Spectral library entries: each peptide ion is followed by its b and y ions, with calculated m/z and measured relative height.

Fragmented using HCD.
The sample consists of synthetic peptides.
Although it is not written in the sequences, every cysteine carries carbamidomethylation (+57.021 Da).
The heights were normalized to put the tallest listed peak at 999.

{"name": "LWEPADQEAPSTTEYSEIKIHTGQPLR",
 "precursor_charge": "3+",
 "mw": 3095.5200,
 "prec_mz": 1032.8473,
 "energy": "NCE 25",
 "mz": [175.1190, 300.1707, 429.2133, 570.3358, 671.3835, 771.4254, 808.4424, 840.3887, 886.4705, 980.5104, 1029.0367, 1040.4684, 1049.6215, 1064.5553, 1129.0765, 1193.1058, 1250.6194, 1286.1379, 1334.6643, 1378.7802, 1399.1855],
 "intensity": [53, 370, 179, 40, 65, 36, 181, 36, 60, 78, 999, 46, 53, 372, 188, 208, 177, 91, 771, 38, 105],
 "label": ["y1", "b2", "b3", "y5", "y6", "y13++", "y7", "b7", "y15++", "y17++", "y18++", "b9", "y9", "y19++", "y20++", "y21++", "y22++", "y23++", "y24++", "y12", "y25++"]}

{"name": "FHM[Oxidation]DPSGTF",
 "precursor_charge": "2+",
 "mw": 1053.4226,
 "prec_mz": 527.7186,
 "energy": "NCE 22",
 "mz": [166.0863, 267.1339, 285.1346, 324.1554, 366.1445, 394.6552, 411.1874, 432.1700, 445.1791, 508.2402, 547.1970, 623.2672, 644.2497, 731.2817, 770.3026, 788.3032, 889.3509, 907.3615],
 "intensity": [999, 335, 79, 80, 17, 39, 11, 40, 904, 132, 272, 14, 42, 266, 61, 402, 896, 13],
 "label": ["y1", "y2", "b2", "y3", "b6++", "b7++", "y4", "b3", "b8++", "y5", "b4", "y6", "b5", "b6", "y7", "b7", "b8", "y8"]}

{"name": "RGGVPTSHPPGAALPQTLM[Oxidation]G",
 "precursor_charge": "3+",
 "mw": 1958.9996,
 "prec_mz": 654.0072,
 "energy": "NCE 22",
 "mz": [223.0747, 336.1588, 437.2065, 593.3098, 649.8518, 653.3347, 662.3178, 762.4075, 775.4019, 792.4111, 812.9313, 869.4734, 1298.6964],
 "intensity": [544, 105, 72, 22, 999, 922, 298, 327, 22, 55, 422, 875, 19],
 "label": ["y2", "y3", "y4", "b13++", "b14++", "y13++", "y6", "b16++", "y7", "b8", "b17++", "b18++", "b14"]}

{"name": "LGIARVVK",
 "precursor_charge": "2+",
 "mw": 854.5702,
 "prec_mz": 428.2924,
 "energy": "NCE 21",
 "mz": [147.1128, 171.1128, 246.1812, 284.1969, 305.7054, 343.2396, 355.2340, 355.2396, 371.7503, 501.3507, 511.3351, 572.3879, 610.4035, 685.4719, 709.4719, 742.4934],
 "intensity": [537, 174, 98, 40, 38, 372, 54, 54, 567, 82, 28, 505, 209, 336, 999, 797],
 "label": ["y1", "b2", "y2", "b3", "b6++", "y6++", "b4", "b7++", "y7++", "y4", "b5", "y5", "b6", "y6", "b7", "y7"]}

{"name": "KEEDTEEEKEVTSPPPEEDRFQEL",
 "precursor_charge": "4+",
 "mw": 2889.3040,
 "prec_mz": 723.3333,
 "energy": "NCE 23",
 "mz": [132.1019, 261.1445, 544.5809, 576.9319, 581.7724, 624.2673, 630.2988, 652.2970, 673.8015, 678.8251, 695.3112, 722.3412, 732.3046, 767.8414, 785.6872, 816.3678, 834.7100, 835.3819, 877.3962, 920.4104, 921.4103, 936.4421, 977.9418, 990.3898, 1065.4847, 1162.5375, 1259.5902],
 "intensity": [127, 32, 40, 23, 43, 32, 212, 21, 51, 505, 28, 23, 37, 999, 42, 108, 52, 45, 283, 296, 103, 79, 45, 35, 63, 340, 73],
 "label": ["y1", "y2", "b14+++", "b15+++", "y9++", "b10++", "y10++", "b17+++", "b11++", "y11++", "b18+++", "y12++", "b6", "b13++", "b20+++", "b14++", "b21+++", "y21+++", "b22+++", "b23+++", "y23+++", "y7", "b17++", "b8", "y8", "y9", "y10"]}

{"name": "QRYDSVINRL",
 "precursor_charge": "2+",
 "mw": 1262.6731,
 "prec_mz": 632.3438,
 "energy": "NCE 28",
 "mz": [132.1019, 285.1670, 402.2459, 448.2303, 490.2640, 515.3300, 563.2573, 566.7965, 568.3146, 614.3984, 650.2892, 701.4304, 749.3577, 816.4574, 862.4418, 976.4847, 979.5208],
 "intensity": [146, 197, 134, 49, 51, 140, 999, 830, 91, 61, 60, 987, 268, 199, 292, 116, 500],
 "label": ["y1", "b2", "y3", "b3", "y8++", "y4", "b4", "b9++", "y9++", "y5", "b5", "y6", "b6", "y7", "b7", "b8", "y8"]}

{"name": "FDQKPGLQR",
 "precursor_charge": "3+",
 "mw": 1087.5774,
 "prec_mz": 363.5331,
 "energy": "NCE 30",
 "mz": [175.1190, 263.1026, 285.6715, 303.1775, 349.7190, 413.7483, 416.2616, 471.2618, 473.2831, 570.3358, 698.4308],
 "intensity": [67, 23, 87, 35, 60, 11, 22, 39, 104, 999, 81],
 "label": ["y1", "b2", "y5++", "y2", "y6++", "y7++", "y3", "y8++", "y4", "y5", "y6"]}

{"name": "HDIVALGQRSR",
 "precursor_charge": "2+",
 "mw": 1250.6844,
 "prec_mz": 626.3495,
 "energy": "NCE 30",
 "mz": [175.1190, 253.0931, 262.1510, 366.1772, 443.7645, 465.2456, 500.3065, 536.2827, 557.8200, 603.3322, 716.4162, 787.4533, 886.5217, 999.6058],
 "intensity": [113, 283, 32, 137, 37, 77, 999, 87, 88, 31, 41, 89, 43, 71],
 "label": ["y1", "b2", "y2", "b3", "y8++", "b4", "y9++", "b5", "y10++", "y5", "y6", "y7", "y8", "y9"]}

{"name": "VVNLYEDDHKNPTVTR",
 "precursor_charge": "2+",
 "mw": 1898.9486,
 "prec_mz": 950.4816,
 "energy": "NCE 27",
 "mz": [175.1190, 199.1441, 276.1666, 313.1870, 426.2711, 476.7698, 573.3355, 589.3344, 687.3784, 737.8497, 794.3917, 815.4734, 851.4132, 900.9474, 948.4309, 952.5323, 1067.5592, 1085.4899, 1182.5862, 1213.5848, 1311.6288, 1327.6277, 1474.6921, 1624.7965],
 "intensity": [146, 129, 139, 623, 280, 134, 959, 134, 646, 302, 400, 343, 999, 167, 307, 945, 262, 244, 322, 438, 727, 267, 436, 174],
 "label": ["y1", "b2", "y2", "b3", "b4", "y8++", "y5", "b5", "y6", "y12++", "y13++", "y7", "y14++", "y15++", "b8", "y8", "y9", "b9", "y10", "b10", "y11", "b11", "y12", "b14"]}

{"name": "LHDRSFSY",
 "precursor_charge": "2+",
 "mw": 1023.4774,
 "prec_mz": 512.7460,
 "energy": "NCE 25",
 "mz": [182.0812, 251.1503, 269.1132, 366.1772, 378.6930, 422.2090, 456.2039, 659.3148, 756.3787, 774.3417, 843.4108, 911.4006],
 "intensity": [700, 332, 175, 58, 84, 352, 999, 78, 149, 653, 143, 84],
 "label": ["y1", "b2", "y2", "b3", "b6++", "b7++", "y7++", "y5", "b6", "y6", "b7", "y7"]}

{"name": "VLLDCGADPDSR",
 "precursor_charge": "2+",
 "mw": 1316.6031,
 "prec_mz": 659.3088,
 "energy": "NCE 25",
 "mz": [175.1190, 213.1598, 262.1510, 326.2438, 377.1779, 439.1771, 441.2708, 474.2307, 496.6906, 553.2325, 589.2576, 601.3014, 609.7746, 658.3229, 660.2947, 717.3162, 729.3600, 844.3869, 877.3469, 992.3738, 1056.4667, 1105.4579, 1218.5419],
 "intensity": [22, 999, 271, 170, 17, 269, 182, 702, 87, 673, 269, 71, 229, 31, 144, 553, 74, 187, 485, 908, 53, 697, 30],
 "label": ["y1", "b2", "y2", "b3", "y3", "y8++", "b4", "y4", "y9++", "y10++", "y5", "b5", "y11++", "b6", "y6", "y7", "b7", "b8", "y8", "y9", "b10", "y10", "y11"]}

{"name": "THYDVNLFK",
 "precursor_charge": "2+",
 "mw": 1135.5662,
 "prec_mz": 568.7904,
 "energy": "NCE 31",
 "mz": [147.1128, 239.1139, 261.1577, 294.1812, 365.6614, 402.1772, 407.2653, 517.2042, 518.2665, 521.3082, 616.2725, 620.3766, 730.3155, 735.4036, 843.3995, 898.4669, 990.4680, 1035.5258],
 "intensity": [200, 946, 4, 258, 20, 150, 78, 88, 492, 77, 90, 172, 266, 219, 211, 999, 38, 7],
 "label": ["y1", "b2", "y4++", "y2", "b6++", "b3", "y3", "b4", "y8++", "y4", "b5", "y5", "b6", "y6", "b7", "y7", "b8", "y8"]}